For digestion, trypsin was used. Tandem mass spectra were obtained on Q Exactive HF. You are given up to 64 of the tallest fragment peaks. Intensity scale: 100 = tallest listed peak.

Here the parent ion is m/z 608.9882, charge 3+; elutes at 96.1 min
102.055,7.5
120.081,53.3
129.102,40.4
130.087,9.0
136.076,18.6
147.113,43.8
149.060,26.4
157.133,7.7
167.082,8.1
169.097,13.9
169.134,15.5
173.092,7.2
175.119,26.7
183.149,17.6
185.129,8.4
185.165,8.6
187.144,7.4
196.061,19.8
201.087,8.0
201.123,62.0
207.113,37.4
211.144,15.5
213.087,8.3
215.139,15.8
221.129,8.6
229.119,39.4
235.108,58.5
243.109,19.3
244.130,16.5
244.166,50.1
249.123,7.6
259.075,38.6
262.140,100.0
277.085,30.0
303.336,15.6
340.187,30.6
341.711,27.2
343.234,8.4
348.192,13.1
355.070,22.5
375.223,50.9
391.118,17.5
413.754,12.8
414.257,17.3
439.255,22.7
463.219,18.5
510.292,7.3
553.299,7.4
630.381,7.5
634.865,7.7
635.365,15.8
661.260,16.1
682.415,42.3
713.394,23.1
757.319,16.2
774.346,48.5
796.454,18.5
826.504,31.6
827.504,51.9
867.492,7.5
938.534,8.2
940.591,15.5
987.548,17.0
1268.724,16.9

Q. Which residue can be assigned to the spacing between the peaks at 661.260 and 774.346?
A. A residue mass of 113.084, that of leucine or isoleucine (L/I), matches the observed gap of 113.086.

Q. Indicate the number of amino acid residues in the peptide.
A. 17 amino acid residues.

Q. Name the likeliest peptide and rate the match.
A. NQVM(+15.99)DGLLAANPIEVPK 99%

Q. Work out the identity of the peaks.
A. y2 (244.166) | b7 (774.346) | y1 (147.113) | y6 (682.415) | y1-H2O (129.102) | internal PIE (340.187) | y6(2+) (341.711) | internal PIEV (439.255) | b2 (243.109) | y7 (796.454) | b7-NH3 (757.319) | b6 (661.260) | y1-NH3 (130.087) | y3 (343.234) | y9 (938.534) | y8 (867.492) | imm. E (102.055)

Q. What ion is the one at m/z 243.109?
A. The identity of the m/z 243.109 peak is b2: the first 2 residues (NQ), charge 1+.